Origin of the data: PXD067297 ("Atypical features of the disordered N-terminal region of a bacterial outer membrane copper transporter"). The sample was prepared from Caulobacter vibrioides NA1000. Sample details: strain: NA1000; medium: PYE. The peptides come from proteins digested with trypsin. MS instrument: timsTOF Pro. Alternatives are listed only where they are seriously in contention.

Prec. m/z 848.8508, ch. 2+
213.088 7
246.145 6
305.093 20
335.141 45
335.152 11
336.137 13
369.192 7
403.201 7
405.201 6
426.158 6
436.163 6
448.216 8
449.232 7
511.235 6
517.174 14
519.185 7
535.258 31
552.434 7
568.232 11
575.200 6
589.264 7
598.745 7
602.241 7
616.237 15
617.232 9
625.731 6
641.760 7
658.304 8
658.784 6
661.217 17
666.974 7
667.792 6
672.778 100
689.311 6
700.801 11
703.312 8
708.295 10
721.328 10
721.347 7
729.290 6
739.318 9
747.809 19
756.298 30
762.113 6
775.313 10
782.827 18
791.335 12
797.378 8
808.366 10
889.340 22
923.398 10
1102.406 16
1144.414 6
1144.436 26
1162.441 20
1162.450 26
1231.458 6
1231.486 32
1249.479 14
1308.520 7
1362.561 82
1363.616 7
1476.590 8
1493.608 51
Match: C(cam)GSPDGSIDSWSLMAN
Chance of being right: 99%
Modified residues: carbamidomethylation on C1; Chemical formula: C69H105N19O27S2; Precursor mass error: +0.1 ppm; Backbone bonds with an ion: 10 of 15; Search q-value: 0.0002; Observed mass: 1695.687 Da; Peptide ends: one end was not made by the enzyme; Residues whose order the peaks leave open: C1-S3, P4-D5, G6-S7, A15-N16
Fragment annotation:
y3: 335.14
y4: 448.22
y5: 535.26
y6: 721.33
y7: 808.37
y8: 923.40
b3: 305.09
b5: 517.17
b7: 661.22
b9: 889.34
b11: 1162.45
b12: 1249.48
b13: 1362.56
b14: 1493.61
y6-H2O: 703.31
y7-NH3: 791.34
b8-H2O: 756.30
b11-H2O: 1144.44
b12-H2O: 1231.46
int. PD: 213.09
int. SLMA: 403.20